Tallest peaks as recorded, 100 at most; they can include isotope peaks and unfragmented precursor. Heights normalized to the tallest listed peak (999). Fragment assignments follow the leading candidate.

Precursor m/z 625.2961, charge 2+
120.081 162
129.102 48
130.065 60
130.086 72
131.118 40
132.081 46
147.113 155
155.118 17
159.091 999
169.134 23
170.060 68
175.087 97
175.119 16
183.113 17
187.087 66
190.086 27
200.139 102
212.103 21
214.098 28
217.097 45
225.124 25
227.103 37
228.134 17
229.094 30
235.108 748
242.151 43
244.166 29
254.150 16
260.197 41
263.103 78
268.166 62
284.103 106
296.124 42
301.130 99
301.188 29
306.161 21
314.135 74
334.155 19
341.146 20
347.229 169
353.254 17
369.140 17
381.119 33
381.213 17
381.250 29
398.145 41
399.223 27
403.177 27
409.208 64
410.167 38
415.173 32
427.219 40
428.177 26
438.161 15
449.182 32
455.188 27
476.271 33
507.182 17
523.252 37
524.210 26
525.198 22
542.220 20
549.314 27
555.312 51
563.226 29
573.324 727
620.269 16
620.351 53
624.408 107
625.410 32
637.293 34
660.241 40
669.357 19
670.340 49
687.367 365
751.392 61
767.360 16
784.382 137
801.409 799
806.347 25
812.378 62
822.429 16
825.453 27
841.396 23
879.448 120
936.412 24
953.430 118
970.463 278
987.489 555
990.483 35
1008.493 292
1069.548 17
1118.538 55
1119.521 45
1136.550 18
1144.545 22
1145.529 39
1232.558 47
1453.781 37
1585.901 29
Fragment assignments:
147.11 → y(1) +K
260.20 → y(2) +I
347.23 → y(3) +S
476.27 → y(4) +E
573.32 → y(5) +P
687.37 → y(6) +N
801.41 → y(7) +N
987.49 → y(8) +W
263.10 → b(2) +DF
449.18 → b(3) +W
563.23 → b(4) +N
129.10 → y(1)-18
130.09 → y(1)-17
555.31 → y(5)-18
669.36 → y(6)-18
670.34 → y(6)-17
784.38 → y(7)-17
970.46 → y(8)-17
660.24 → b(5)-17
235.11 → a(2)
212.10 → NP internal
227.10 → PE internal
229.09 → NN internal
296.12 → PES-18 internal
301.13 → WN internal
306.16 → FW-28 internal
314.14 → PES internal
334.16 → FW internal
341.15 → NPE internal
415.17 → WNN internal
427.22 → PESI internal
428.18 → NPES internal
455.19 → NNPE internal
120.08 → imm(F)
159.09 → imm(W)
Hits:
* DFWNNPESIK (confidence 99%)
PTMs: none; Calculated monoisotopic mass: 1248.5775 Da; Precursor error: +0.1 ppm; Explained intensity: 68%; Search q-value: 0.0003; Precursor neutral mass: 1248.578 Da; Order not fixed by the main ion series: D1-F2

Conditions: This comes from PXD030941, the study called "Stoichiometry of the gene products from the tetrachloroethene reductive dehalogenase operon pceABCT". Proteins were digested with trypsin. Source instrument: Orbitrap Exploris 480.